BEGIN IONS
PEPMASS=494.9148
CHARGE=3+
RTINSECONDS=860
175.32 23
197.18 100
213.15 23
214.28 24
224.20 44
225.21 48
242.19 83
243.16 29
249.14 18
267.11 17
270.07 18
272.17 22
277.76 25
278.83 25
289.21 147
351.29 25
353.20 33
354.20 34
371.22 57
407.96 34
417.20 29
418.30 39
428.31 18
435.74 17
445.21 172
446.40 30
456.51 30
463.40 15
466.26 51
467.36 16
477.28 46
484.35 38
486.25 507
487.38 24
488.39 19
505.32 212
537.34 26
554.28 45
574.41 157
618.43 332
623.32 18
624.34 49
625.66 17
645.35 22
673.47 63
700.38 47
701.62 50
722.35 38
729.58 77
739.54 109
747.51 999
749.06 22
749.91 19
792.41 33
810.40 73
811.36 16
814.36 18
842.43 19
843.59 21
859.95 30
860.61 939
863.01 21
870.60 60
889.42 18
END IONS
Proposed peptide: RSTTQVADSAYQR
Estimated confidence: good
Runners-up: none
Calculated monoisotopic mass: 1481.7223 Da; Precursor mass error: +0.2 ppm; Explained intensity: 11%; Source protein: Exocyst complex component 4 (Exoc4, O35382); Residues: 314-326; Species: Mus musculus; Neutral mass: 1481.723 Da
Assignments:
  175.32 y_1+
  466.26 y_3+
  467.36 y_3+ M+1
  537.34 y_4+
  574.41 b_5+
  624.34 y_5+
  673.47 b_6+
  739.54 y_6+
  792.41 y_7-H2O+
  810.40 y_7+
  811.36 y_7+ M+1

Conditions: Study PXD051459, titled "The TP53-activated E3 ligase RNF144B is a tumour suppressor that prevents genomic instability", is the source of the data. The origin of the sample is Mus musculus. Sample details: material: oncogene-expressing (E1A, HRas G12V) mouse embryonic fibroblasts; genotype: Rnf144b knockdown (shRNA); medium: DMEM with 10% FBS. Proteolysis was carried out with trypsin. Measured on Orbitrap Eclipse (HCD). MS2 resolution: low (0.5 m/z tolerance).